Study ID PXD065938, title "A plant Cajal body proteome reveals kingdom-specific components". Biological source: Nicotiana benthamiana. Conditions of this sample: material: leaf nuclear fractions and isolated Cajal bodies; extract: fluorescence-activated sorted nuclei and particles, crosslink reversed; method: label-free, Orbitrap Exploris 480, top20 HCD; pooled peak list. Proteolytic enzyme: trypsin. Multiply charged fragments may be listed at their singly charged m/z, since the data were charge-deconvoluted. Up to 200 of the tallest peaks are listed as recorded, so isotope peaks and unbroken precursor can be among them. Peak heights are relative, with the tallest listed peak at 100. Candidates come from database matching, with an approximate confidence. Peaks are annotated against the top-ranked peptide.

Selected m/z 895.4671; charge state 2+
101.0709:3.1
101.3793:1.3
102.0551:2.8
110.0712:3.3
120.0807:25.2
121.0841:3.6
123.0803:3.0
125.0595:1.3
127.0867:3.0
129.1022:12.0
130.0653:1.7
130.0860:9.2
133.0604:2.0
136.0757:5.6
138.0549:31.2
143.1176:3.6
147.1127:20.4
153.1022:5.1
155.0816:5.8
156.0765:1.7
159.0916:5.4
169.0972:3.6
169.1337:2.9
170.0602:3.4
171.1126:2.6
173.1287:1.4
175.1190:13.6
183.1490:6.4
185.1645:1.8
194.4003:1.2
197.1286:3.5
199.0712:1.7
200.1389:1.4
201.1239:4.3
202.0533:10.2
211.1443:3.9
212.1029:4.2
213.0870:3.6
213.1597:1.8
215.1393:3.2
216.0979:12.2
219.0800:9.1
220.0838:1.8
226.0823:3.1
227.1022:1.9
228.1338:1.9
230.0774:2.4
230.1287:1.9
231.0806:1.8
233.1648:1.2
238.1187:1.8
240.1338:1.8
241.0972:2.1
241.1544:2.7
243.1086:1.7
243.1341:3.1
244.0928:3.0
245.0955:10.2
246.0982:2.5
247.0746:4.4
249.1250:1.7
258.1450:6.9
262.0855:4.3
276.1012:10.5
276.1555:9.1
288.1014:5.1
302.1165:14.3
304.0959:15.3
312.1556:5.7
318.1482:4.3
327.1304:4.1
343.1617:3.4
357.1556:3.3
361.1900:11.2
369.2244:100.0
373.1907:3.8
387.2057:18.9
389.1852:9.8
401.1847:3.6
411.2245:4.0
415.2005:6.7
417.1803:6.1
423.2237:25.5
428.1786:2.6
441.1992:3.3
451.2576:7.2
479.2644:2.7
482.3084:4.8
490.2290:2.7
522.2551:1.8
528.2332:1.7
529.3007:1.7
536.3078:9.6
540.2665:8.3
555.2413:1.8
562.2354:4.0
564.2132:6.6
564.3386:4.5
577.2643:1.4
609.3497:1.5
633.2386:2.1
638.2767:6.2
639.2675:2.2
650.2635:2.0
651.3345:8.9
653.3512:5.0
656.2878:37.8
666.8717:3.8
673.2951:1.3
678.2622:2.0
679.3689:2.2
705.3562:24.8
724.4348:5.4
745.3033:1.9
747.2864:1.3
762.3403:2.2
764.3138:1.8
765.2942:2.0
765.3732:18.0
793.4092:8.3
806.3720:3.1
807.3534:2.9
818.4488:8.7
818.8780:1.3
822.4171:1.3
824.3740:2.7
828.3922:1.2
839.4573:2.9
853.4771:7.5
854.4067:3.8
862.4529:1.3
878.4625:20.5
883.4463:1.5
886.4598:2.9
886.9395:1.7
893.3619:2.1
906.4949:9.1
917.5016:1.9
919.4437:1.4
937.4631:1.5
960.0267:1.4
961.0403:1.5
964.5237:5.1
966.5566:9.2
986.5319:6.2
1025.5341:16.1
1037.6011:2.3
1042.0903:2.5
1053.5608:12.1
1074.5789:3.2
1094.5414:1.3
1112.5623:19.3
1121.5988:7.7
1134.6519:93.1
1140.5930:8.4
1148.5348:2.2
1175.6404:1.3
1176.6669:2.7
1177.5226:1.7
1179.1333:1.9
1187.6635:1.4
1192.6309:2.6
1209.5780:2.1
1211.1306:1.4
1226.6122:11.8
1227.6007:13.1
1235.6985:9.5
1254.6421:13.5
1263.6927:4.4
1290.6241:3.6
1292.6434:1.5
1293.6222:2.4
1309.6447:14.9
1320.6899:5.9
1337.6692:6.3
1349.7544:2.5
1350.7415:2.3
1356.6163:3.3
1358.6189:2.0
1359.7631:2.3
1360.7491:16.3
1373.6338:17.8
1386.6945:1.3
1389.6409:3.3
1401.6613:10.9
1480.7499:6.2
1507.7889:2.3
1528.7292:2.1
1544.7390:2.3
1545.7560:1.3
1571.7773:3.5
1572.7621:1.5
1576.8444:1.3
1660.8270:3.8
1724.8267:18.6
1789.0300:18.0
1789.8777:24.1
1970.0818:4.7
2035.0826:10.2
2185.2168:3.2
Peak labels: 369.2244 is y3; 1134.6519 is y10; 656.2878 is b6; 175.1190 is y1; 1235.6985 is y11; 966.5566 is y8; 540.2665 is int PALEE; 853.4771 is y7; 638.2767 is b6-H2O; 312.1556 is b3; 724.4348 is y6; 653.3512 is int PALEEL; 482.3084 is y4; 411.2245 is int PALE; 1290.6241 is b12-H2O; 441.1992 is b4; 806.3720 is b8-H2O; 101.0709 is immonium Q; 886.4598 is precursor-H2O++; 807.3534 is b8-NH3; 102.0551 is immonium E; 824.3740 is b8; 1037.6011 is y9; 639.2675 is b6-NH3; 555.2413 is b5; 199.0712 is b2; 937.4631 is b9; 609.3497 is y11-H2O++; 919.4437 is b9-H2O
Best hit: [Gln->pyro-Glu]-QSIENTPALEELLPPR
How sure: near certain, 99%
PTMs: cyclisation to pyroglutamate on the N-terminus
Matched intensity: 26%
Observed mass: 1788.920 Da